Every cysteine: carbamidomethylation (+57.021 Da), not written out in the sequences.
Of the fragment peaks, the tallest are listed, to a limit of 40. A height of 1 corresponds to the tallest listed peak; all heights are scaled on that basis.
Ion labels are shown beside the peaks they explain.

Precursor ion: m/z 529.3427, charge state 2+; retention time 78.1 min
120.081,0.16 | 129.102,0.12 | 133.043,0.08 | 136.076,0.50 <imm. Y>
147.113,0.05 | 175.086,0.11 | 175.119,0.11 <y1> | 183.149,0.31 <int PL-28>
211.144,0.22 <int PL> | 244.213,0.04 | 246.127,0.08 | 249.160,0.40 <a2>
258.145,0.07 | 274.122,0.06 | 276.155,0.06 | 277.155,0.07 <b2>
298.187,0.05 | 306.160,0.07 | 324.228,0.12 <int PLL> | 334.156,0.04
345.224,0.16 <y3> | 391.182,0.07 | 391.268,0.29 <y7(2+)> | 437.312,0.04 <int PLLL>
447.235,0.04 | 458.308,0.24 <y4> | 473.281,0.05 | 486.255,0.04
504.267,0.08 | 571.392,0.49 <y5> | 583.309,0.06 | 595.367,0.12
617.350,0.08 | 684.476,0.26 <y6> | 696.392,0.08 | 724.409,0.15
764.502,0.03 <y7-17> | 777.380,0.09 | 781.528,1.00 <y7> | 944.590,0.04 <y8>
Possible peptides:
- IYPLLLGIR - 99%
Formula: C52H88N12O11
Calculated monoisotopic mass: 1056.6696 Da
Precursor error: +1.2 ppm
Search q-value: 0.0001
From protein: Rhodanese domain-containing protein (EHI_177300, C4LY34)

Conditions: Taxonomy: Entamoeba histolytica HM-1:IMSS. Recorded for this sample: strain: HM-1:IMSS; material: trophozoites; genotype: empty vector (pEhEx-HA mock); treatment: DSP crosslinking; medium: BIS medium; extract: anti-HA co-immunoprecipitation eluate. The proteins had been digested by trypsin. Mass spectrometer used: Orbitrap Fusion Lumos.